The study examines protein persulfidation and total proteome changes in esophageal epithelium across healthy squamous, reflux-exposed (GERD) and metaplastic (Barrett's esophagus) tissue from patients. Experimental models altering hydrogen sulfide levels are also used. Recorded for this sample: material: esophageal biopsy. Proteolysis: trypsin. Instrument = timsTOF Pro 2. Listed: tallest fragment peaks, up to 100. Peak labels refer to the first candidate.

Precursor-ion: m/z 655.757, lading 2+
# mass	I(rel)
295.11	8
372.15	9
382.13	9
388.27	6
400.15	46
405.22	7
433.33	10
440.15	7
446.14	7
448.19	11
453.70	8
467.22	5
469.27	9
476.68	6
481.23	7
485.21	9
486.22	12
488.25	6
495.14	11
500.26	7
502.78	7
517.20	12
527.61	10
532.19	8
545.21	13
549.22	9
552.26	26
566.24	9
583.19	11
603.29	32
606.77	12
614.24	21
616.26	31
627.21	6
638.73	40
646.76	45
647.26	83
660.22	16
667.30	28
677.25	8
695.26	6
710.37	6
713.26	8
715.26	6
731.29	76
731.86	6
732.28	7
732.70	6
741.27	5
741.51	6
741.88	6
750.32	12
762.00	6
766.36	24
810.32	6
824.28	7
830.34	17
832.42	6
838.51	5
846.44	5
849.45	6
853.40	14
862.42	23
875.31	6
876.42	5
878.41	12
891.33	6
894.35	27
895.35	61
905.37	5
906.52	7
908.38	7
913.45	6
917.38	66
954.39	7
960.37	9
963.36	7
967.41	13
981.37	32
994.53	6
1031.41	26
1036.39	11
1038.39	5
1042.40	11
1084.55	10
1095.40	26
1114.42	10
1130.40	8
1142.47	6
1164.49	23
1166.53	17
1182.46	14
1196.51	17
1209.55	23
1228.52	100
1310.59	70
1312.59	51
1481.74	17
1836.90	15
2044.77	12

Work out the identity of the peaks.
y4+	616.26
y5+	731.29
y6+	894.35
y7+	981.37
y9+	1182.46
b6+	695.26
y4-CH4SO+	552.26
y5-H2O+	713.26
y6-CH4SO+	830.34
y7-CH4SO+	917.38
y7-H2O+	963.36
b4-NH3+	400.15
b6-H2O+	677.25
b7-H2O+	824.28
parent-H2O++	646.76
parent-NH3++	647.26

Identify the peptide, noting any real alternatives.
1. QSNSYDM(ox)FM(ox)R (0.99)

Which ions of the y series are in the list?
y4, y5, y6, y7 and y9.

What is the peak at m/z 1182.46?
The m/z 1182.46 peak is y9+, meaning the last 9 residues (SNSYDMFMR), charge 1+.